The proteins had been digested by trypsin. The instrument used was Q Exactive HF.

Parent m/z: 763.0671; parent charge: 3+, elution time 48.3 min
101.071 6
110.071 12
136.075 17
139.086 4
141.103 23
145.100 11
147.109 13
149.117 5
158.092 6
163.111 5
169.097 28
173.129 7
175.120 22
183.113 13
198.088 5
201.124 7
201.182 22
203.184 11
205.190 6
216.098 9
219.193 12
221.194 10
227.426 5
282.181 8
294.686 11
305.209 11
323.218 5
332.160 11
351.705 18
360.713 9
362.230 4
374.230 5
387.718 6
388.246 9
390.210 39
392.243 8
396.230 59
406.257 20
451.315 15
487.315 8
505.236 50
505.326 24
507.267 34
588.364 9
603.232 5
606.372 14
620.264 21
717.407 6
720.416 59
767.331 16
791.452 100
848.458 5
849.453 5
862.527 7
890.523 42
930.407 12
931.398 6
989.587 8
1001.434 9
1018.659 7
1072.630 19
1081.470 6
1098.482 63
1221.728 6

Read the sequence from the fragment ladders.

The precursor ion (m/z 763.0671, charge 3+) has a neutral mass of 2286.179 Da.

The y series goes from the C-terminus, and its starting value is water plus a proton (19.018):
y1 175.120: +156.102 = R
y3 390.210: +215.090 = a mass that would fit N + T, or Q + S
y4 505.236: +115.026 = D
y5 620.264: +115.028 = possibly D
y6 767.331: +147.067 = F
y7 930.407: +163.076 = Y
y8 1001.434: +71.027 = A
y9 1098.482: +97.048 = P
What is left from the last y ion to MH+: 1188.70 = unidentified residues

Series: b; read from: N-terminus; start: a proton (1.007):
b1 406.257: +405.250 = T with the terminal +304.21
b2 505.326: +99.069 = V
b3 606.372: +101.046 = T
b4 720.416: +114.044 = N
b5 791.452: +71.036 = A
b6 890.523: +99.071 = V
b7 989.587: +99.064 = V

b 989.587 plus y 1098.482 differs from the neutral mass plus two protons by 200.13 = a mass that would fit L/I + S, or T + V

Reading, N- to C-terminus: (itraq8)-TVTNAVV(200.13 Da)PAYF(115.028 Da)D(215.090 Da)R (unresolved stretches are given as masses).

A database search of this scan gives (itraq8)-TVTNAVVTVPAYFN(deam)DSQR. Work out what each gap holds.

The gap of 200.13 is TV, calculated 200.116.
The gap of 115.028 is N(deam), calculated 115.027.
The gap of 215.090 is SQ, calculated 215.091.
Total: 2286.180 Da calculated, 2286.179 Da from the precursor.

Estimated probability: 0.99
Fragment annotation:
y1 175.12
y3 390.21
y4 505.24
y5 620.26
y6 767.33
y7 930.41
y8 1001.43
y9 1098.48
b1 406.26
b2 505.33
b3 606.37
b4 720.42
b5 791.45
b6 890.52
b7 989.59
y1-NH3 158.09
y5-NH3 603.23
y9-NH3 1081.47
b2-H2O 487.32
b3-H2O 588.36
b8-H2O 1072.63
a6 862.53
int. PA-CO 141.10
int. PA 169.10
int. VT-CO 173.13
int. VT-H2O 183.11
int. TN-H2O 198.09
int. VT 201.12
int. TN 216.10
int. PAY 332.16
immonium Q 101.07
immonium Y 136.08